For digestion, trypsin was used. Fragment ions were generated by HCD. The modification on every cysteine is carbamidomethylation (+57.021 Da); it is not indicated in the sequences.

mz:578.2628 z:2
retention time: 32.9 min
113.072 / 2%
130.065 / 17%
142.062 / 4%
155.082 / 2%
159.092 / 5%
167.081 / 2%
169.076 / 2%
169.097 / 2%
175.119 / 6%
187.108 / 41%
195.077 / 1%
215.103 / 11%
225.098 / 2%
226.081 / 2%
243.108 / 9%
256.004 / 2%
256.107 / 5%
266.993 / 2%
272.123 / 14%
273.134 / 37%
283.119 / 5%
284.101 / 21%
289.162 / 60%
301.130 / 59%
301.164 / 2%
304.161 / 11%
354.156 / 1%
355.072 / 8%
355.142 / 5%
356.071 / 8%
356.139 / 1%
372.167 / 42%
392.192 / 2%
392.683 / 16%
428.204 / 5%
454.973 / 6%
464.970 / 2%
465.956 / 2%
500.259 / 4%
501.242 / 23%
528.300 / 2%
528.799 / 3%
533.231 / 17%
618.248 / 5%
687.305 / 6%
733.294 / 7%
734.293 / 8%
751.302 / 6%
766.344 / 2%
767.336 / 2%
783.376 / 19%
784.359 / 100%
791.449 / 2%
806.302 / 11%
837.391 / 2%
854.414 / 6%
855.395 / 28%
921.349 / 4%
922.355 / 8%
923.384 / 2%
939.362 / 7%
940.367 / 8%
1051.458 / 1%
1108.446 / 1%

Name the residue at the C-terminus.
Arginine, i.e. R.

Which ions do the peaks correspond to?
175.119 [y1 +R]; 289.162 [y2 +N]; 501.242 [y4 +PN[+0.9840]]; 687.305 [y6 +GE]; 784.359 [y7 +P]; 392.683 [y7 2+]; 855.395 [y8 +A]; 428.204 [y8 2+]; 301.130 [b2 +NW]; 372.167 [b3 +A]; 766.344 [y7-H2O]; 767.336 [y7-NH3]; 837.391 [y8-H2O]; 283.119 [b2-H2O]; 284.101 [b2-NH3]; 354.156 [b3-H2O]; 355.142 [b3-NH3]; 273.134 [a2]; 155.082 [internal-PG]; 169.097 [internal-AP]; 159.092 [W immonium]

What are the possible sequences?
NWAPGEPN[+0.9840]NR
Confidence: 0.98

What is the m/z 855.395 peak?
That peak, m/z 855.395, is y8: the last 8 residues (APGEPNNR), charge 1+.

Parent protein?
E-selectin (SELE, P16581), residues 96 to 105.

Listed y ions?
y1, y2, y4, y6, y7 and y8.

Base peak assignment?
You are looking at y7 at m/z 784.359, which corresponds to the last 7 residues (PGEPNNR), charge 1+.